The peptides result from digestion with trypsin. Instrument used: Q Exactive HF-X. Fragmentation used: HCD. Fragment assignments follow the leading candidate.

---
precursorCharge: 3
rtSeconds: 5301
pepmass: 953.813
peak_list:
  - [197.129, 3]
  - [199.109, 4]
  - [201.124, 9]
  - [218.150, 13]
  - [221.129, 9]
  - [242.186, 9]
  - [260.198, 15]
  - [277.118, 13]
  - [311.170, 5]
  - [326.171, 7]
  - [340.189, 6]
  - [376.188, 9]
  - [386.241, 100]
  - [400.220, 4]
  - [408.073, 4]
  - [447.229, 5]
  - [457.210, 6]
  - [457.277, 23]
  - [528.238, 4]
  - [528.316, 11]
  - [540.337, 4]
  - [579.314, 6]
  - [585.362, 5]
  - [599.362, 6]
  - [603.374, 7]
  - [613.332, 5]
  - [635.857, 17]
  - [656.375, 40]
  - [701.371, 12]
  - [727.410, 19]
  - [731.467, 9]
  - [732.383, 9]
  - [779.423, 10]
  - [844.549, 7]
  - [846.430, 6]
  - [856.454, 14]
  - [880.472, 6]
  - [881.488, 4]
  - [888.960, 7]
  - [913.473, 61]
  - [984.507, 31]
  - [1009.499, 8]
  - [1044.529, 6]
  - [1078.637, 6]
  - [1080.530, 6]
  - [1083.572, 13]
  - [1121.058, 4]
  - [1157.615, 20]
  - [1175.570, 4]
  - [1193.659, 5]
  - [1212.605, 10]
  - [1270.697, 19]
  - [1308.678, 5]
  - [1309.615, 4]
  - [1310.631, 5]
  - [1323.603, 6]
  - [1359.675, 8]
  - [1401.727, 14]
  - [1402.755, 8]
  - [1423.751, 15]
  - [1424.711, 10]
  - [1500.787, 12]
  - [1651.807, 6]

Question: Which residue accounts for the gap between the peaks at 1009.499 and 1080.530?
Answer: gap=71.031; residue=alanine (A); residue mass=71.037

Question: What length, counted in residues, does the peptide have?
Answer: Its length is 24 residues.

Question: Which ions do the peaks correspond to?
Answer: {"260.198": "y2 +IK", "603.374": "y5 +TLE", "731.467": "y6 +K", "844.549": "y7 +I", "1078.637": "y9 +SF", "1193.659": "y10 +D", "1308.678": "y11 +D", "1423.751": "y12 +D", "1651.807": "y14 +DI", "1121.058": "y19 2+", "1309.615": "y22 2+ +DDF", "242.186": "b2 +LK", "732.383": "b6", "846.430": "b7 +N", "1009.499": "b8 +Y", "1080.530": "b9 +A", "1323.603": "b11 +QD", "585.362": "y5-H2O", "340.189": "b3-NH3"}

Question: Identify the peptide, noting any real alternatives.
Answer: LKDDFLNYAQDIDDDSFIKTLEIK
Confidence: near certain, 99%

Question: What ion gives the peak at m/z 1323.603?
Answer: The ion b11 accounts for m/z 1323.603: the first 11 residues (LKDDFLNYAQD), charge 1+.

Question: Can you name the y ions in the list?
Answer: y2, y5, y6, y7, y9, y10, y11, y12, y14, y19 and y22.